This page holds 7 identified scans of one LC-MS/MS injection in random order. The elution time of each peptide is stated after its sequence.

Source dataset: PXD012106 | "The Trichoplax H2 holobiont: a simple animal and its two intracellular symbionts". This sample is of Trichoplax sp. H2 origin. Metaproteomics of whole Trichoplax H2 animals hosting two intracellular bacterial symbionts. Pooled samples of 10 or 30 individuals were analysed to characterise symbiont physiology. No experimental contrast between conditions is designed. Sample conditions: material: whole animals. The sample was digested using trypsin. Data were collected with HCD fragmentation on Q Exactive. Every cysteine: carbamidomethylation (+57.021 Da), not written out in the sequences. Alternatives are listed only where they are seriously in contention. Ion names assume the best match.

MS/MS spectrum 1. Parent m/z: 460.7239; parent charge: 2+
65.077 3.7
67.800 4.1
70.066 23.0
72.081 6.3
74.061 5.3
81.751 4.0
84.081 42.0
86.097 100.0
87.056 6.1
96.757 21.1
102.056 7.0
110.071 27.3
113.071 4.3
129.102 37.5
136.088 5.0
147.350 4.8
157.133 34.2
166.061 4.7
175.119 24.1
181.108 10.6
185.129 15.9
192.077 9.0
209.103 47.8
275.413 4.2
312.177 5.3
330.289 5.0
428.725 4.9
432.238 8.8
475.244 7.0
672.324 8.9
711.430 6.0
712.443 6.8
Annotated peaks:
86.097  imm(L/I)
157.133  a(2)
110.071  imm(H)
175.119  y(1)
185.129  b(2)
672.324  y(5)-CH4SO
475.244  y(3)
87.056  imm(N)
312.177  y(2)
428.725  prec-CH4SO^2+
Assignment: LANM[+15.9949]YHR
Confidence in the match: probable, 95%
Runners-up: none in contention
RT: 36.8 min

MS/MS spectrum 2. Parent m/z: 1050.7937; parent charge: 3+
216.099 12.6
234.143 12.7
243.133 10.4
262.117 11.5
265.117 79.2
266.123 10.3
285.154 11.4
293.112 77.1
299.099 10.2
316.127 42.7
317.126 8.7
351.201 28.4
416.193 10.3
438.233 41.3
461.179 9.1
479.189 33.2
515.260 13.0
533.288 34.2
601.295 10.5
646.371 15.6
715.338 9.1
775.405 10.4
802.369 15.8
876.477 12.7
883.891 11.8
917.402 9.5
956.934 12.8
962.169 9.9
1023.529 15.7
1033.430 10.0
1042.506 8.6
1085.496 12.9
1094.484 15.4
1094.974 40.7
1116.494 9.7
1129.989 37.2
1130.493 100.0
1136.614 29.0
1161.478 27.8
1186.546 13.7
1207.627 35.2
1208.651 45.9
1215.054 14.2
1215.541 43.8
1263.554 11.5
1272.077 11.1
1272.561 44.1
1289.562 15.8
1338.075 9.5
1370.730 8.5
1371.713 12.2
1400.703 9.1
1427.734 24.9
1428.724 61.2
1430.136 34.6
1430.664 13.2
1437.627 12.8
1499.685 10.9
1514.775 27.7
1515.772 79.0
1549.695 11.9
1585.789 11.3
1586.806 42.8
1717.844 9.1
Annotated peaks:
265.117  a(2)
293.112  b(2)
1272.561  y(11)-NH3
438.233  y(4)
1129.989  y(20)^2+
479.189  b(3)
351.201  y(3)
1161.478  y(10)
802.369  y(7)
1289.562  y(11)
1094.484  y(19)^2+
1215.054  y(22)^2+
1186.546  y(21)^2+
1085.496  y(19)-H2O^2+
956.934  y(16)^2+
216.099  internal ASG
1549.695  y(13)
1263.554  y(23)-NH3^2+
285.154  internal NGL
1272.077  y(23)^2+
601.295  y(5)
1033.430  b(9)-NH3
917.402  y(8)
461.179  b(3)-H2O
715.338  y(6)
Assignment: YEWENGLASGMFSELFKEDDSNYSFGK
Confidence in the match: secure, 99%
Runners-up: none in contention
RT: 414.8 min

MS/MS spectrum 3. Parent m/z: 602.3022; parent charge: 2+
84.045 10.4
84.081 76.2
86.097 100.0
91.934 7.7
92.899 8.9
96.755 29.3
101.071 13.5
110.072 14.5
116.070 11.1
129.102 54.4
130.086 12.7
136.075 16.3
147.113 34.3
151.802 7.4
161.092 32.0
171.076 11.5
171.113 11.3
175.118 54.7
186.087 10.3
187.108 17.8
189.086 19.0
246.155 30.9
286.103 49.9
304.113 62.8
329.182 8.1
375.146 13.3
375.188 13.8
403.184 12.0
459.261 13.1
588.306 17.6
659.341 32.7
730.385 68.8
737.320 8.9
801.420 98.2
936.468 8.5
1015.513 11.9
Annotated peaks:
86.097  imm(L/I)
801.420  y(8)
730.385  y(7)
304.113  b(3)
175.118  y(1)
286.103  b(3)-H2O
659.341  y(6)
161.092  a(2)
189.086  b(2)
588.306  y(5)
375.188  a(4)
459.261  y(4)
403.184  b(4)
1015.513  y(10)
171.076  b(2)-H2O
171.113  internal VA
84.045  imm(E-H2O)
Assignment: TSDVAAAENIGR
Confidence in the match: secure, 99%
Runners-up: none in contention
RT: 83.2 min

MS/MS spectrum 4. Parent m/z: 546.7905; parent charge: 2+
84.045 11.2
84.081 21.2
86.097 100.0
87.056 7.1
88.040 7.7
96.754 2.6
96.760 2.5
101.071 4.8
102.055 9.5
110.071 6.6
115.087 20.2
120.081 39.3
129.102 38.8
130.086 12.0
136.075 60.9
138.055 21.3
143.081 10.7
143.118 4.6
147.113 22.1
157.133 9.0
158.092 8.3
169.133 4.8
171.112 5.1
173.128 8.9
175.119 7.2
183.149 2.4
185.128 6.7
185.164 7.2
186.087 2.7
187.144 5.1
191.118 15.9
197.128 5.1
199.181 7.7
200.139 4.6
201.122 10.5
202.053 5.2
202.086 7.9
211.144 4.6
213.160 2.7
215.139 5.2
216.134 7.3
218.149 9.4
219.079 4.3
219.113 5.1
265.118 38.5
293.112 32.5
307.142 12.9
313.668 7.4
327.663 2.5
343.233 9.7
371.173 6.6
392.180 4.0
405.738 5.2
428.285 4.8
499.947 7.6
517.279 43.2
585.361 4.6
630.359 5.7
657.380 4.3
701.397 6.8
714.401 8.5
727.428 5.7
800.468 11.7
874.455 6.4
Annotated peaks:
86.097  imm(L/I)
136.075  imm(Y)
517.279  y(4)
129.102  y(1)-H2O
265.118  a(2)
293.112  b(2)
147.113  y(1)
84.081  imm(K-NH3)
307.142  y(2)
130.086  y(1)-NH3
800.468  y(7)
84.045  imm(E-H2O)
102.055  imm(E)
157.133  internal AI-CO
701.397  y(6)
185.128  internal AI
371.173  internal PLC
630.359  y(5)
171.112  internal VA
211.144  internal IP
143.118  internal VA-CO
392.180  b(3)
183.149  internal IP-CO
Assignment: YEVAIPLCK
Confidence in the match: secure, 99%
Runners-up: none in contention
RT: 179.3 min

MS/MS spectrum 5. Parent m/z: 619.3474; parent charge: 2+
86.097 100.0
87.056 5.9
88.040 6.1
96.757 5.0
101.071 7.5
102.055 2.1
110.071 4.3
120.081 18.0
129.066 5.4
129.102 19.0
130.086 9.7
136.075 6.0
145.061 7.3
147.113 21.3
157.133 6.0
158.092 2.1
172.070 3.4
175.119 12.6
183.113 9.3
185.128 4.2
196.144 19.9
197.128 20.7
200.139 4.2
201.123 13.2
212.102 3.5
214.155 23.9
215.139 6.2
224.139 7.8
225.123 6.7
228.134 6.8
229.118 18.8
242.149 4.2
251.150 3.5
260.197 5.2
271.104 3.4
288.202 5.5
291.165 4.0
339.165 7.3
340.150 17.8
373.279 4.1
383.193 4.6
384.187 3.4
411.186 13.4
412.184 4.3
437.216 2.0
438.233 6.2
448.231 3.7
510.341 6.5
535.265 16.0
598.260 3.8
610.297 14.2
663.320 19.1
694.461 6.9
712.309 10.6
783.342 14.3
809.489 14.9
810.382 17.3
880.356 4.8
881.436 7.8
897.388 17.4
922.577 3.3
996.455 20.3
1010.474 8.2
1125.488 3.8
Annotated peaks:
86.097  imm(L/I)
147.113  y(1)
129.102  y(1)-H2O
809.489  y(7)
130.086  y(1)-NH3
145.061  b(2)
694.461  y(6)
510.341  y(4)
88.040  imm(D)
87.056  imm(N)
260.197  y(2)
412.184  b(5)-NH3
110.071  imm(H)
373.279  y(3)
922.577  y(8)
437.216  internal DAIH
Assignment: GSGNLDAIHLIK
Confidence in the match: secure, 99%
Runners-up: none in contention
RT: 143.4 min

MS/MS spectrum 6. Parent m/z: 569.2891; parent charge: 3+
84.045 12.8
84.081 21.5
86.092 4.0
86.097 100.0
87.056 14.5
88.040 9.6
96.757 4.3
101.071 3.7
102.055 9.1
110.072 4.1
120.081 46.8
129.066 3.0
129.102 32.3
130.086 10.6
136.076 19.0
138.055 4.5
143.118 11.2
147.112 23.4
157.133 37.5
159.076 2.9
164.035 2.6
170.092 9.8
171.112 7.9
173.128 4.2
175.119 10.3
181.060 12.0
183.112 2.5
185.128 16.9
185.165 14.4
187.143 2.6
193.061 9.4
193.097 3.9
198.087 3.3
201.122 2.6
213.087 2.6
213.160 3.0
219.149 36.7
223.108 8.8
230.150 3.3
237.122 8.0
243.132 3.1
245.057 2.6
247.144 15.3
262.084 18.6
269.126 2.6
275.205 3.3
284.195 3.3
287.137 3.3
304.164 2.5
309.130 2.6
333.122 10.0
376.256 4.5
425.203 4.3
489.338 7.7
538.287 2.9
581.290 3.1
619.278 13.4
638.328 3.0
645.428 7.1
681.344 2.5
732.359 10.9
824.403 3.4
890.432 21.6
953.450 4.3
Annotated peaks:
86.097  imm(L/I)
129.102  y(1)-H2O
147.112  y(1)
84.081  imm(K-NH3)
262.084  b(2)
87.056  a(1)
130.086  y(1)-NH3
333.122  b(3)
88.040  imm(D)
489.338  y(4)
645.428  y(6)
376.256  y(3)
198.087  b(2)-CH4SO
284.195  internal AVL
275.205  y(2)
581.290  y(11)^2+
245.057  b(2)-NH3
269.126  b(3)-CH4SO
Assignment: NM[+15.9949]AVLDGDNDGVITKK
Confidence in the match: probable, 90%
Runners-up: none in contention
RT: 90.3 min

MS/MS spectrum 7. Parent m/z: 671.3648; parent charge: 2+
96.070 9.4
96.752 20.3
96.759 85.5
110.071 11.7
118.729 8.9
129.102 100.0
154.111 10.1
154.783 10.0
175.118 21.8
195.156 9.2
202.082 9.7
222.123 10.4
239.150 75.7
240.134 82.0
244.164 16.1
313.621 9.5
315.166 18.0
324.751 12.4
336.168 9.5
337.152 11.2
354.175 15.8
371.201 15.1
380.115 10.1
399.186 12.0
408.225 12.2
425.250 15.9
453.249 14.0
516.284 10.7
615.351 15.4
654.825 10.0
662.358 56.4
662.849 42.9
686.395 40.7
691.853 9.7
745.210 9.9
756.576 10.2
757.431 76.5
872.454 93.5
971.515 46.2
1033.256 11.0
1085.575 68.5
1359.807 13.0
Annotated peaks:
872.454  y(8)
240.134  b(2)-NH3
757.431  y(7)
239.150  b(2)-H2O
1085.575  y(10)
662.358  prec-H2O^2+
971.515  y(9)
662.849  prec-NH3^2+
686.395  y(6)
175.118  y(1)
354.175  b(3)-NH3
615.351  y(5)
371.201  b(3)
453.249  b(4)-NH3
516.284  y(4)
Assignment: QKNVDAAVNNLR
Confidence in the match: secure, 99%
Runners-up: none in contention
RT: 60.4 min